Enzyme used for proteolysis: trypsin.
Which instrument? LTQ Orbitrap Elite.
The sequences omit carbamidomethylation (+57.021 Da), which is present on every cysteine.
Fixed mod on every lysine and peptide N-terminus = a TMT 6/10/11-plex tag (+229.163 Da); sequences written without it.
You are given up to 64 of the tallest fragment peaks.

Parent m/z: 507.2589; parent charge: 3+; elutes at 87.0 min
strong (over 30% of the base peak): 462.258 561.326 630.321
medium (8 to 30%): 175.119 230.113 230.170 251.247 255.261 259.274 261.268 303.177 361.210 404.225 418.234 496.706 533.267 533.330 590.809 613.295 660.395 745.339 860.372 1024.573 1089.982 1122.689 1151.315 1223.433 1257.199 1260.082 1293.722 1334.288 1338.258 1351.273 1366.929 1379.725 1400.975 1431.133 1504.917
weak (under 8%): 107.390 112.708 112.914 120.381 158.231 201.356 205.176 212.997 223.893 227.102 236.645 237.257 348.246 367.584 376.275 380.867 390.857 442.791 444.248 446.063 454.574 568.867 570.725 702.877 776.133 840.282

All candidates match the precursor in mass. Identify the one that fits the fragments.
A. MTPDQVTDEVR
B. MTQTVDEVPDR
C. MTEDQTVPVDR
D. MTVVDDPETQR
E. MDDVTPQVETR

It is D, MTVVDDPETQR.

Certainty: almost certain, 99%
Ion assignments: 175.12 = y1+, 227.10 = internal PE, 230.11 = internal TQ, 230.17 = whole tag, 303.18 = y2+, 361.21 = b1+, 404.23 = y3+, 444.25 = b2-H2O+, 462.26 = b2+, 533.27 = y4+, 533.33 = a3+, 561.33 = b3+, 613.30 = y5-NH3+, 630.32 = y5+, 660.40 = b4+, 745.34 = y6+, 860.37 = y7+